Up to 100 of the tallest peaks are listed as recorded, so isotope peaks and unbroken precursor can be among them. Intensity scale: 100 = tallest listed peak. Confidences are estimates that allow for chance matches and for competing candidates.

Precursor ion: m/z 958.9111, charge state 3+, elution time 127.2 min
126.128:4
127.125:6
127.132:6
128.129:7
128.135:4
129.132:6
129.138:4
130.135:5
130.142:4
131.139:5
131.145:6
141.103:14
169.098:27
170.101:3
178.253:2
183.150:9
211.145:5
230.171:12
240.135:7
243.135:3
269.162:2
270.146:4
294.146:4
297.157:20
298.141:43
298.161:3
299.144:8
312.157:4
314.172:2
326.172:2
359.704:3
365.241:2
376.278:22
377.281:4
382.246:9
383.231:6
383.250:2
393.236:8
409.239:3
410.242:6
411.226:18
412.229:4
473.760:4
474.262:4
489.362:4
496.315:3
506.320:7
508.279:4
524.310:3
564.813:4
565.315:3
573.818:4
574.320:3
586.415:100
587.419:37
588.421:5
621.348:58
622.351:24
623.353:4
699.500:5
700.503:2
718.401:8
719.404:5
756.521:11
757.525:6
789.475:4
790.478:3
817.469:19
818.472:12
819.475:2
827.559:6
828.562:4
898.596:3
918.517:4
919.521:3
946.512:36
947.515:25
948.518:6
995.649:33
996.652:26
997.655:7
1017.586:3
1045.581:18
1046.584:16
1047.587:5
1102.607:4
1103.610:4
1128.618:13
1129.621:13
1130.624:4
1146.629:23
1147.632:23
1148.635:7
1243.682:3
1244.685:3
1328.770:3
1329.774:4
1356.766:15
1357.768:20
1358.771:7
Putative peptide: [TMT6plex]-YIDPVEVTPIPAELLPAAGIPLK[TMT6plex] [99%]
Modifications: a TMT 6/10/11-plex tag on the N-terminus and a TMT 6/10/11-plex tag on K23; Chemical formula: C131[13C]8H226N26[15N]2O36; Precursor mass error: +6.6 ppm; Cleavages seen: 18 of 22; Residues whose order the peaks leave open: P11-L15
Labelled peaks:
  126.13 reporter ion
  127.13 reporter ion
  127.13 reporter ion
  128.13 reporter ion
  128.14 reporter ion
  129.13 reporter ion
  129.14 reporter ion
  130.14 reporter ion
  130.14 reporter ion
  131.14 reporter ion
  131.15 reporter ion
  141.10 int(PA-28)
  169.10 int(PA)
  170.10 int(PA)+i
  183.15 int(PI-28)
  211.15 int(PI)
  230.17 intact tag
  240.14 int(PAA)
  243.14 int(EL)
  297.16 int(PAAG)
  298.14 int(PAE)
  298.16 int(PAAG)+i
  299.14 int(PAE)+i
  312.16 int(DPV)
  314.17 int(AEL)
  326.17 int(IDP)
  365.24 a1
  376.28 y1
  377.28 y1+i
  393.24 b1
  410.24 int(PAAGI)
  411.23 int(IPAE)
  412.23 int(IPAE)+i
  489.36 y2
  506.32 b2
  508.28 int(PIPAE)
  524.31 int(PAELL)
  586.42 y3
  587.42 y3+i
  588.42 y3+2i
  621.35 b3
  622.35 b3+i
  623.35 b3+2i
  699.50 y4
  700.50 y4+i
  718.40 b4
  719.40 b4+i
  756.52 y5
  757.53 y5+i
  789.48 a5
  790.48 a5+i
  817.47 b5
  818.47 b5+i
  819.48 b5+2i
  827.56 y6
  828.56 y6+i
  898.60 y7
  918.52 a6
  919.52 a6+i
  946.51 b6
  947.52 b6+i
  948.52 b6+2i
  995.65 y8
  996.65 y8+i
  997.66 y8+2i
  1017.59 a7
  1045.58 b7
  1046.58 b7+i
  1047.59 b7+2i
  1128.62 b8-18
  1129.62 b8-18+i
  1130.62 b8-18+2i
  1146.63 b8
  1147.63 b8+i
  1148.64 b8+2i
  1243.68 b9
  1244.69 b9+i
  1328.77 a10
  1329.77 a10+i
  1356.77 b10
  1357.77 b10+i
  1358.77 b10+2i

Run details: Origin (species): Desulfitobacterium hafniense DCB-2. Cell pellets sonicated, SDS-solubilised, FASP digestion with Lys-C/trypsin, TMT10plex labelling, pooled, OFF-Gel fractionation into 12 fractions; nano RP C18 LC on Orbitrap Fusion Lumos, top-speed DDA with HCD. The digest was prepared with trypsin. Tandem mass spectra were obtained on Orbitrap Fusion Lumos by means of HCD fragmentation.